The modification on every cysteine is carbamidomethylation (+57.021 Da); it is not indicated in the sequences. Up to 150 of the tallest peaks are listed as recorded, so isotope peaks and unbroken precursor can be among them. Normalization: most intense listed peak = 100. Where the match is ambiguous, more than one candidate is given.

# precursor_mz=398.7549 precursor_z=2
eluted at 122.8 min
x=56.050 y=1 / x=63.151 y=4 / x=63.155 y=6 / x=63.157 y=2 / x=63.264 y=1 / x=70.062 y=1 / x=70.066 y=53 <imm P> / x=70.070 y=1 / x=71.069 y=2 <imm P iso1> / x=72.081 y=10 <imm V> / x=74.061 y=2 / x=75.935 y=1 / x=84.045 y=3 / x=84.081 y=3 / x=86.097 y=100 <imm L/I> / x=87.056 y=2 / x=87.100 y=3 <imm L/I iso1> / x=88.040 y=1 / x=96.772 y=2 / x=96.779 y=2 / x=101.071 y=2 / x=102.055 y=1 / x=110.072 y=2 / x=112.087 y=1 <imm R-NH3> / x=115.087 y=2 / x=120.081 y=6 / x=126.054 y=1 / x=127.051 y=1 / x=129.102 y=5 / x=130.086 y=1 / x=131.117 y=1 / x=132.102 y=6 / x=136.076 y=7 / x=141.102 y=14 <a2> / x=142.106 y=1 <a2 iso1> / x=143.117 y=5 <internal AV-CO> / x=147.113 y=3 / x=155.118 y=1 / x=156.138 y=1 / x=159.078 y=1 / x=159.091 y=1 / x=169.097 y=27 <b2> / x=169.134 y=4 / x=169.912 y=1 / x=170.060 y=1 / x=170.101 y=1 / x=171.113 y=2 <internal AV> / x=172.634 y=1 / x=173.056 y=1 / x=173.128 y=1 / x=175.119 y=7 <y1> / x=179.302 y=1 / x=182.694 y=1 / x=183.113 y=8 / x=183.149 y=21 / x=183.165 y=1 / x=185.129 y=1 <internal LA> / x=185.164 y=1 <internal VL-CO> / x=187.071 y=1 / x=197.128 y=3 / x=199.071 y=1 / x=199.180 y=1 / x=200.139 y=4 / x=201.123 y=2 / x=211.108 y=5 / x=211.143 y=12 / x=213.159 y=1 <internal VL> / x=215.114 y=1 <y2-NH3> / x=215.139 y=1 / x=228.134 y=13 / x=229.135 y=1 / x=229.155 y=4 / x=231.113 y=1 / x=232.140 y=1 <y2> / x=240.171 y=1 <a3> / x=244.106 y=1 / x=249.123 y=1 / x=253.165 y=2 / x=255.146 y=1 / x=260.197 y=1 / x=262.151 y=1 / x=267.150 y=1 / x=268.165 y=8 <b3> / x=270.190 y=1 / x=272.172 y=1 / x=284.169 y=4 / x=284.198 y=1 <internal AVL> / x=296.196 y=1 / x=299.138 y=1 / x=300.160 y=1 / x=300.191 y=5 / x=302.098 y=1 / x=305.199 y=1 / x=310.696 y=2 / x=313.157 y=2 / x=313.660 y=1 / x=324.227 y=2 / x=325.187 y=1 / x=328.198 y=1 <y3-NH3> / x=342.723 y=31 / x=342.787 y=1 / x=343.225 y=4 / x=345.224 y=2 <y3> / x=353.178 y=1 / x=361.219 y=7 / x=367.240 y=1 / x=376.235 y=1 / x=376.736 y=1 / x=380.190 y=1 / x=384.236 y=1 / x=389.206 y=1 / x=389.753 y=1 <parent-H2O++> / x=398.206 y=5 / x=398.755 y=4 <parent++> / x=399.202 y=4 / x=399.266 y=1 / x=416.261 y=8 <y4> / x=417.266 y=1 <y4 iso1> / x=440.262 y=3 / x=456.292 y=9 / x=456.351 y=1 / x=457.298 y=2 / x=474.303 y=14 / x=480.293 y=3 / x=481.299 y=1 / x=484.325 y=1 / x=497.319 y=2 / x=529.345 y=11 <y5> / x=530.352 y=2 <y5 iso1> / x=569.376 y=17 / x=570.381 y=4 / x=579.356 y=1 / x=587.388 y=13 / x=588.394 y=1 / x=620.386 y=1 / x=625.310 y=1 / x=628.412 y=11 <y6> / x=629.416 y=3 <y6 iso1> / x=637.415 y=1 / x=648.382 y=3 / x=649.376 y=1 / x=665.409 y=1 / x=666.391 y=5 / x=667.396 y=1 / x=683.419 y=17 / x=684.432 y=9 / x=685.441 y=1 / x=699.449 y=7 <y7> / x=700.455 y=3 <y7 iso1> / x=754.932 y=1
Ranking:
#1 PAVLALGR | 0.99
Modifications: none
Chemical formula: C36H65N11O9
Precursor error: -1.8 ppm
Matched intensity: 46%
Neutral mass: 795.495 Da
Order not shown by the fragments: none

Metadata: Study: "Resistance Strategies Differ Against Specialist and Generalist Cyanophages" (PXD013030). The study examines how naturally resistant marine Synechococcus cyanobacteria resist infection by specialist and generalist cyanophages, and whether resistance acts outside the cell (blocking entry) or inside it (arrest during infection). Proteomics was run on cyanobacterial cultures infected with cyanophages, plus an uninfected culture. Experimental condition: organism: Synechococcus; treatment: cyanophage infection. Enzyme: trypsin. MS instrument: Q Exactive | fragmentation: HCD.